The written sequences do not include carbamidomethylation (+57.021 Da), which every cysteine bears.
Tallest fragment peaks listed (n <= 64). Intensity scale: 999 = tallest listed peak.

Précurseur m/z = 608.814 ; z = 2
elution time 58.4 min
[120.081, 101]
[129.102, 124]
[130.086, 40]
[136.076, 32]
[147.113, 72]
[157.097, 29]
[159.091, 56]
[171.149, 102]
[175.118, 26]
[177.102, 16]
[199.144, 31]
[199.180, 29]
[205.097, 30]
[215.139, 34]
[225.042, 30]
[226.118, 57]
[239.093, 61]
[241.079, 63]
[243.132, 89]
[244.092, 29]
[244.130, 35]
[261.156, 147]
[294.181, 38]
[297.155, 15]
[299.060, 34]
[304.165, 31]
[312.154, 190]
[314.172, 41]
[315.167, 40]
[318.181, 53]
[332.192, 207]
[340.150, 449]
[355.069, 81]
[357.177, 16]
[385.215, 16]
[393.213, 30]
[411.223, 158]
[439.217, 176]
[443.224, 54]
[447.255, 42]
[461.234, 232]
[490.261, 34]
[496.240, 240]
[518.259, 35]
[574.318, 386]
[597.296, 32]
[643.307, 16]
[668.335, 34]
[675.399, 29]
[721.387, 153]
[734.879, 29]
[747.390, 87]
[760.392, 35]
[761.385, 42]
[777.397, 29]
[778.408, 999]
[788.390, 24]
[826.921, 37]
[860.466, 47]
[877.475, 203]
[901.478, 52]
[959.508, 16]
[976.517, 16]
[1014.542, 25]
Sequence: (-17.03)-QEVVGFLEANK
Certainty: near certain, 99%
Modifications: cyclisation to pyroglutamate on the N-terminus; Share of listed intensity explained: 81%; Backbone bonds with an ion: 9 of 10; Source protein: SH3 domain-binding glutamic acid-rich protein (SH3BGR, P55822); Position in protein: 84-94; Organism: Homo sapiens; Neutral mass: 1215.613 Da; Order taken from the database: Q1-E2
Peak identities: 120.081 [Imm-F]; 129.102 [y1-H2O]; 130.086 [y1-NH3]; 147.113 [y1]; 157.097 [int(VG)]; 171.149 [int(VV-CO)]; 177.102 [int(GF-CO)]; 199.144 [int(VV)]; 205.097 [int(GF)]; 215.139 [int(LE-CO)]; 241.079 [b2]; 243.132 [int(LE)]; 244.130 [y2-NH3]; 261.156 [y2]; 304.165 [int(VGF)]; 312.154 [a3]; 314.172 [int(LEA)]; 315.167 [y3-NH3]; 318.181 [int(GFL)]; 332.192 [y3]; 340.150 [b3]; 411.223 [a4]; 439.217 [b4]; 443.224 [y4-H2O]; 461.234 [y4]; 496.240 [b5]; 574.318 [y5]; 643.307 [b6]; 721.387 [y6]; 760.392 [y7-H2O]; 761.385 [y7-NH3]; 778.408 [y7]; 877.475 [y8]

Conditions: The sample material stems from Homo sapiens. The fragmentation method was HCD.